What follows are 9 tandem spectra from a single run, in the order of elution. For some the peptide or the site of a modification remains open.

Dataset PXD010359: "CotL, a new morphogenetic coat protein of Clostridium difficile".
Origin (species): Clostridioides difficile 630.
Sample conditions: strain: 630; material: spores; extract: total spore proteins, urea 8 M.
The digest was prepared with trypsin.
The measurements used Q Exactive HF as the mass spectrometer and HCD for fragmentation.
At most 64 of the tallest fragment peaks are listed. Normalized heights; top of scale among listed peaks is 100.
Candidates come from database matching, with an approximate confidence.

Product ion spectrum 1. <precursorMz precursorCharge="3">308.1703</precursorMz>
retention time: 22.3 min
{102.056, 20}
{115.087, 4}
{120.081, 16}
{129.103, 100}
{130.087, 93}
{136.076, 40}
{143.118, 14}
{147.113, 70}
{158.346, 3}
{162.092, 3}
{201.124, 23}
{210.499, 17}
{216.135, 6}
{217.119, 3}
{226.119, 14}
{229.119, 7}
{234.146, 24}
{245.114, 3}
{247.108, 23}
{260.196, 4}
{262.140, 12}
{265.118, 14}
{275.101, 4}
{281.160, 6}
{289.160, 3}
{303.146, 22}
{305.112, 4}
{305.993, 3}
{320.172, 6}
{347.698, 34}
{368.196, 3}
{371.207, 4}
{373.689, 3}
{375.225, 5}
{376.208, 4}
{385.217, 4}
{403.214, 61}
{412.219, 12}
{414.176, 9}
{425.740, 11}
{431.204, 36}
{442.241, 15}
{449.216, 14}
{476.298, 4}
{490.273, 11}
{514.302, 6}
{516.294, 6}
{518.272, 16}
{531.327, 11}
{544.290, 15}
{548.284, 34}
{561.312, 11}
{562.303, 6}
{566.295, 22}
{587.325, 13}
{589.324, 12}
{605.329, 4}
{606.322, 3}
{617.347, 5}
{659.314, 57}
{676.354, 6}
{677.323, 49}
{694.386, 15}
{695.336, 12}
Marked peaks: 147.113 is y1, 262.140 is y2, 375.225 is y3, 531.327 is y4, 694.386 is y5, 347.698 is y5(2+), 412.219 is y6(2+), 229.119 is b2, 548.284 is b4, 129.103 is y1-H2O, 130.087 is y1-NH3, 245.114 is y2-NH3, 514.302 is y4-NH3, 403.214 is y6-H2O(2+), 201.124 is a2, 385.217 is int. RLD, 431.204 is int. EYR-H2O, 449.216 is int. EYR, 562.303 is int. EYRL, 102.056 is imm. E, 136.076 is imm. Y
Best hit: VEYRLDK [very high]
PTMs: none
Calculated mass: 921.4920 Da
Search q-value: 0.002
Measured neutral mass: 921.489 Da

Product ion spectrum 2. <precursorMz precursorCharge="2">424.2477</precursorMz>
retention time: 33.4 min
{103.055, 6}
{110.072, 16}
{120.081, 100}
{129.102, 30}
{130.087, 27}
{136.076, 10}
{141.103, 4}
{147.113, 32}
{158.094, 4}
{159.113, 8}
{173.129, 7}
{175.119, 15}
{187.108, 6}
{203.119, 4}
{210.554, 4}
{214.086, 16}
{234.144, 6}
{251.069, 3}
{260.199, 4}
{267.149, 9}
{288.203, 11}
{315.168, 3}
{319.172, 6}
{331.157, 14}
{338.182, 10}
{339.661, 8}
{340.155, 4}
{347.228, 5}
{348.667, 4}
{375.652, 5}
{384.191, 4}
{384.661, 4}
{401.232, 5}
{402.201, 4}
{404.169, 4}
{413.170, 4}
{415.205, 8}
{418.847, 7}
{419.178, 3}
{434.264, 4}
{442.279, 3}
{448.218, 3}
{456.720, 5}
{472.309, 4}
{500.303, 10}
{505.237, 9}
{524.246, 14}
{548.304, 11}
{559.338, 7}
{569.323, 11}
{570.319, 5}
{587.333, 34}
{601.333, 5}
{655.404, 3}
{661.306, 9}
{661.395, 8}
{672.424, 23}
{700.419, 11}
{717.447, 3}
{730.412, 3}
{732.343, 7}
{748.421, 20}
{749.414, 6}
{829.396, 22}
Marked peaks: 147.113 is y1, 234.144 is y2, 347.228 is y3, 434.264 is y4, 548.304 is y5, 661.395 is y6, 748.421 is y7, 187.108 is b2, 129.102 is y1-H2O, 130.087 is y1-NH3, 730.412 is y7-H2O, 159.113 is a2
Best hit: VSINSLSK [very high]
PTMs: none
Calculated mass: 846.4811 Da
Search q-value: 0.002
Measured neutral mass: 846.481 Da

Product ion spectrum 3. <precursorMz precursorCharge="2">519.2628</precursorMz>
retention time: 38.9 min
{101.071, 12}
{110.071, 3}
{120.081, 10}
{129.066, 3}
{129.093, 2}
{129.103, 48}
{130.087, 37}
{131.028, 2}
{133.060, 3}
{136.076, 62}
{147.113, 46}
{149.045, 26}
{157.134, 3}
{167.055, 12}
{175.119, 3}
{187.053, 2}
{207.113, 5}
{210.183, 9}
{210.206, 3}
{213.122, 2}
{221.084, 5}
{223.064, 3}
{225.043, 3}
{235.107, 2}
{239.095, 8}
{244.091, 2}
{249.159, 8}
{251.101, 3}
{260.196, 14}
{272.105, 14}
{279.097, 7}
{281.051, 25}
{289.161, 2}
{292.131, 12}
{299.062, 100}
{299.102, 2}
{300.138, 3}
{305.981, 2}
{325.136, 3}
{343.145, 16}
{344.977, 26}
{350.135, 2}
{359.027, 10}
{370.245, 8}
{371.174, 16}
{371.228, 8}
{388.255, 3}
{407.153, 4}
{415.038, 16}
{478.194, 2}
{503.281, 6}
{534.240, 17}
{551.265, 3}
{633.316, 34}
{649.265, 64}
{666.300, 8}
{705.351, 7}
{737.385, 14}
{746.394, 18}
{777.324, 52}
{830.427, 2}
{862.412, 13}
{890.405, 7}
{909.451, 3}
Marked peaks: 175.119 is y1, 633.316 is y5, 746.394 is y6, 909.451 is y7, 129.066 is b2, 292.131 is b3, 101.071 is a2, 136.076 is imm. Y
Best hit: GAYLINC(+57.02)AR [very low]
Measured neutral mass: 1036.511 Da

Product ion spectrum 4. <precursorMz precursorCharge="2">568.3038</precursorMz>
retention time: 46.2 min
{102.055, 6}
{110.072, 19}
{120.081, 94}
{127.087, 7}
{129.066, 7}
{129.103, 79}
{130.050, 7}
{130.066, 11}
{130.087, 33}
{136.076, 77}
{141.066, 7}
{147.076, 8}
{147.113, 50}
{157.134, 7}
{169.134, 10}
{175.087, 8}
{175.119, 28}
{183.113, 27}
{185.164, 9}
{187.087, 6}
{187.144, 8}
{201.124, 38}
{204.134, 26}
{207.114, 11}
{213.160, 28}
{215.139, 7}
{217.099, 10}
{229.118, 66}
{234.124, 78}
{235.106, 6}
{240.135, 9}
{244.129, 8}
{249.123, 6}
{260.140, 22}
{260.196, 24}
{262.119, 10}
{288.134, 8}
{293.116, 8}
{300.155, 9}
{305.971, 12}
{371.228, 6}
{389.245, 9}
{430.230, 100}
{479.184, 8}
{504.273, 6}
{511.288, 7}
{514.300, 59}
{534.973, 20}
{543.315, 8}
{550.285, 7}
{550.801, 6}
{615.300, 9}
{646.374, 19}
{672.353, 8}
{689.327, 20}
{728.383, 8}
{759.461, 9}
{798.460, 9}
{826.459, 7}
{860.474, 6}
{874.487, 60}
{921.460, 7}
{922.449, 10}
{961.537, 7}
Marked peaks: 147.113 is y1, 260.196 is y2, 646.374 is y5, 759.461 is y6, 874.487 is y7, 262.119 is b2, 129.103 is y1-H2O, 130.087 is y1-NH3, 371.228 is y3-H2O, 234.124 is a2, 102.055 is imm. E, 120.081 is imm. F
Best hit: NFDIEKEIK [high]
PTMs: none
Calculated mass: 1134.5921 Da
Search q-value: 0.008
Measured neutral mass: 1134.593 Da

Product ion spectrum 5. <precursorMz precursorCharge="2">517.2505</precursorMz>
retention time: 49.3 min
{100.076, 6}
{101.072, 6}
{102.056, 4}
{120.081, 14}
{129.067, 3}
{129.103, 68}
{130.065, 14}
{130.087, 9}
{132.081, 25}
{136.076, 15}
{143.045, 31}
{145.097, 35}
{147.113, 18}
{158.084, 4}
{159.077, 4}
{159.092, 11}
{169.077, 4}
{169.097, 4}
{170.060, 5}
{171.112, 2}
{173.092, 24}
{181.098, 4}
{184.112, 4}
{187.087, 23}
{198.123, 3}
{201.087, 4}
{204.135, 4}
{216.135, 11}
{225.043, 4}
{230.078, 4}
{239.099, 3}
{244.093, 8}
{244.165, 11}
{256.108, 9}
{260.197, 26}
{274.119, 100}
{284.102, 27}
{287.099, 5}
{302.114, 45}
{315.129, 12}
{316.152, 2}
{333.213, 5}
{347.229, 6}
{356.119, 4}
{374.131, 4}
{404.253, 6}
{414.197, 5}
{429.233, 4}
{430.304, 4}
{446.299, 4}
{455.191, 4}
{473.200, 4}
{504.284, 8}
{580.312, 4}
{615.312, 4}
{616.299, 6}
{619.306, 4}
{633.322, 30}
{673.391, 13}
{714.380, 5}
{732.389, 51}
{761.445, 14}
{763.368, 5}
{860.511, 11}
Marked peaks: 260.197 is y2, 347.229 is y3, 404.253 is y4, 633.322 is y6, 732.389 is y7, 302.114 is b2, 615.312 is y6-H2O, 616.299 is y6-NH3, 714.380 is y7-H2O, 284.102 is b2-H2O, 274.119 is a2, 287.099 is int. DNG, 374.131 is int. DNGS, 159.092 is imm. W
Best hit: DWVDNGSKL [high]
PTMs: none
Calculated mass: 1032.4876 Da
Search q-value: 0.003
Measured neutral mass: 1032.486 Da

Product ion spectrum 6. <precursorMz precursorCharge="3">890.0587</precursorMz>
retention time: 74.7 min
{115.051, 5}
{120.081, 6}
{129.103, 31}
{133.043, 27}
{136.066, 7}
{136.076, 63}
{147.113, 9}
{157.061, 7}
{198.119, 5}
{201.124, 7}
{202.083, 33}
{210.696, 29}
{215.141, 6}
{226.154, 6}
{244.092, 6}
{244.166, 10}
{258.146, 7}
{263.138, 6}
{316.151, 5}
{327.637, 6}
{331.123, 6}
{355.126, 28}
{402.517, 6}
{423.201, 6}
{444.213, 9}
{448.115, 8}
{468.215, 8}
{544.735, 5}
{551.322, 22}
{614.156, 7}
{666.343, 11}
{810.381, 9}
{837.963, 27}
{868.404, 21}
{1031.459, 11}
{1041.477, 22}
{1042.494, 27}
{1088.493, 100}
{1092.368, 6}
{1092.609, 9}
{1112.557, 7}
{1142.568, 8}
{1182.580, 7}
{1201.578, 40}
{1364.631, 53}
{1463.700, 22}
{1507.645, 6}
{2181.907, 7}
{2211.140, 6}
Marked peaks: 147.113 is y1, 551.322 is y4, 666.343 is y5, 868.404 is y7, 1031.459 is y8, 1088.493 is y9, 1201.578 is y10, 1364.631 is y11, 1463.700 is y12, 202.083 is b2, 129.103 is y1-H2O, 258.146 is y2-H2O, 201.124 is int. LS, 244.092 is int. DQ, 263.138 is int. VY, 316.151 is int. DLS, 331.123 is int. SDQ, 448.115 is int. C(+57.02)GDD, 120.081 is imm. F, 133.043 is imm. C(cam), 136.076 is imm. Y
Best hit: SNC(+57.02)GDDLSDQIVYIGYSDDFKEK [high]
PTMs: carbamidomethylation on C3
Calculated mass: 2667.1646 Da
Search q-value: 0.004
Measured neutral mass: 2667.154 Da

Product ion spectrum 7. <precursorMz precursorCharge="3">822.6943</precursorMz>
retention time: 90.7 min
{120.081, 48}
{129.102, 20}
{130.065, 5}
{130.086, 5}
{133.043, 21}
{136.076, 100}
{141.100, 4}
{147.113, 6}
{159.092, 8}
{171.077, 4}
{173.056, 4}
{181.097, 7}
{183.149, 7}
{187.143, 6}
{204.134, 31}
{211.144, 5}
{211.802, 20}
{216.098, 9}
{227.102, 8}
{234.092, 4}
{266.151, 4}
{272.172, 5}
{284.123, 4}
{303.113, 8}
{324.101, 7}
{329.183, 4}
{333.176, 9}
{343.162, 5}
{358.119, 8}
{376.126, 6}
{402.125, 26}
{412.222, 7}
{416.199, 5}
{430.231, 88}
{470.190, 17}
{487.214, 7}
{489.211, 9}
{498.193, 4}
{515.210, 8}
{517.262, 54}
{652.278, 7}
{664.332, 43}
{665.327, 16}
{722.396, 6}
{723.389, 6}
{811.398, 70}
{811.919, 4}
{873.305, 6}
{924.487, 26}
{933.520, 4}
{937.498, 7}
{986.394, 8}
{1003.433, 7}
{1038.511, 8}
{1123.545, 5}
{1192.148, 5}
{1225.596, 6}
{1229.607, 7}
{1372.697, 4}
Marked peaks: none made
Best hit: no reliable match
Measured neutral mass: 2465.061 Da

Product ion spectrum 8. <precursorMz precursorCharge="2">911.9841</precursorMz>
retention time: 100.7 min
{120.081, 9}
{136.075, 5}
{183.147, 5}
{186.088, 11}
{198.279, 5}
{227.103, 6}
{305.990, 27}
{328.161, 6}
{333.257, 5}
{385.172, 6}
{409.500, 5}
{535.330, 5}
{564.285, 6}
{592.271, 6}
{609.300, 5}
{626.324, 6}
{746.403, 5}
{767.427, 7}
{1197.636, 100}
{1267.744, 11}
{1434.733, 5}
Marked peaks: 767.427 is y6, 1197.636 is y10, 186.088 is b2, 626.324 is b6, 609.300 is b6-NH3, 328.161 is int. NVN, 120.081 is imm. F
Best hit: ANVNNIPSVFAFNFLR [low]
Measured neutral mass: 1821.954 Da

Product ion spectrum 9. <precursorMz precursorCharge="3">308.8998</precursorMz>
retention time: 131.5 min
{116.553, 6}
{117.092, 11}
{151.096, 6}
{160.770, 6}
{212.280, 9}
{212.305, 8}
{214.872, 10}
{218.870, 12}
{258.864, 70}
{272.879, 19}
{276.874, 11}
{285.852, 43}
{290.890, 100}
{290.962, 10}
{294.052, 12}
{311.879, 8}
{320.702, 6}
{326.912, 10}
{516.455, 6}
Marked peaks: none made
Best hit: none found
Measured neutral mass: 923.678 Da